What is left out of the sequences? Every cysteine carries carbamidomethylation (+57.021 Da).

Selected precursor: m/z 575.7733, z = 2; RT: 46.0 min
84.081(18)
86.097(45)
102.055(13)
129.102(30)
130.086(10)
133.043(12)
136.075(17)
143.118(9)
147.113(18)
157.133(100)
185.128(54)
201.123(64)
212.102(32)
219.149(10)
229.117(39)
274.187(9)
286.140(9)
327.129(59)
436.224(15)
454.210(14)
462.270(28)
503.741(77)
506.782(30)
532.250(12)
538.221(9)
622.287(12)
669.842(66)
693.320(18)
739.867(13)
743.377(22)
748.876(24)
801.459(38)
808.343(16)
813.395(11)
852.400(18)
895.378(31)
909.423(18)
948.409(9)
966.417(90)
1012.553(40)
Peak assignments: imm K-NH3 at 84.081 | imm L/I at 86.097 | y1-H2O at 129.102 | y1-NH3 at 130.086 | y1 at 147.113 | a2 at 157.133 | b2 at 185.128 | y4 at 436.224 | y6 at 622.287 | y7 at 693.320 | y8 at 808.343 | y9 at 895.378 | y10-H2O at 948.409 | y10 at 966.417
Rank 1: AIASDAADGMTK
Certainty: 0.99
Theoretical neutral mass: 1149.5336 Da; Bond coverage: 7 of 11; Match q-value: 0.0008; Observed mass: 1149.532 Da; Order taken from the database: A1-I2, A7-D8, G9-T11
Probably co-isolated: VEGTPNDPNPNKPFAK (3+, m/z 575.62): b2 at 229.117 | b3 at 286.140 | y4 at 462.270 | y7 at 801.459 | y9 at 1012.553

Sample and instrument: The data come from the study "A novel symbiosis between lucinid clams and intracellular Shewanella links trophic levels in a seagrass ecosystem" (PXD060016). Conditions of this sample: organism: Loripes orbiculatus with symbionts (Candidatus Thiodiazotropha taylori, Shewanella sp.); material: gill tissue; setting: intertidal seagrass sediment. The digesting enzyme was trypsin. Note that the data were acquired on Q Exactive HF with HCD fragmentation.